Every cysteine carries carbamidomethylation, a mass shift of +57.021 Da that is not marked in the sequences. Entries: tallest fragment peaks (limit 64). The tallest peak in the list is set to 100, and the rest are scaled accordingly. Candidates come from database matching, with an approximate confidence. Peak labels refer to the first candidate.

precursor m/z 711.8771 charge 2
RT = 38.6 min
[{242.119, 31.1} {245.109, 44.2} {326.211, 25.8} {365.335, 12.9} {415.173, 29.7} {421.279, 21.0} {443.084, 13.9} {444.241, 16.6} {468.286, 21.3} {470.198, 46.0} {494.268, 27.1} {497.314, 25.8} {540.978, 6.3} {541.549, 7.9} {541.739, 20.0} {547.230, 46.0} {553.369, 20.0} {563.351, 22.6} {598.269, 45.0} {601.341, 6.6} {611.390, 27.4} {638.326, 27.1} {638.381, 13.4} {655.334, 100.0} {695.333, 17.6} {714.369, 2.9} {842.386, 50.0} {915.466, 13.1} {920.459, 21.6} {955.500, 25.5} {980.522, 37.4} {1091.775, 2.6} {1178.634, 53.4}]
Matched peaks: 245.109: y2, 444.241: y4, 468.286: b5, 563.351: b6-H2O, 638.381: b7, 655.334: y13 2+, 842.386: y8, 1178.634: b12
Ranked matches:
1) IPGSILGPEDAKPE, probability 90%
Molecular formula: C63H103N15O22
Calculated mass: 1421.7402 Da
Precursor error: -0.4 ppm
Explained intensity: 36%
Bond coverage: 6 of 13
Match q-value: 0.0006
Protein: Cytochrome c oxidase subunit (COX90, Q8LK22)
Protein positions: 92-105
Protein's organism: Chlamydomonas reinhardtii
Precursor neutral mass: 1421.740 Da
Order not shown by the fragments: P2-I5, P8-D10, A11-K12, P13-E14

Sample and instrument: Organism(s): Chlamydomonas reinhardtii. The study asks how mitochondrial complex I, including the ferredoxin bridge and carbonic anhydrase domain, is assembled in Chlamydomonas reinhardtii, focusing on the assembly factor NDUFAF3. Mitochondria from a strain with C-terminally 3xFLAG-tagged NDUFAF3 were used for anti-FLAG immunoprecipitations, compared with wild-type mitochondria. Protein G immunoprecipitations with or without TYKY antibodies were also run, and interacting proteins were identified by mass spectrometry. Sample details: material: purified mitochondria; extract: immunoprecipitation eluate. enzyme=trypsin. These spectra were measured on Q Exactive.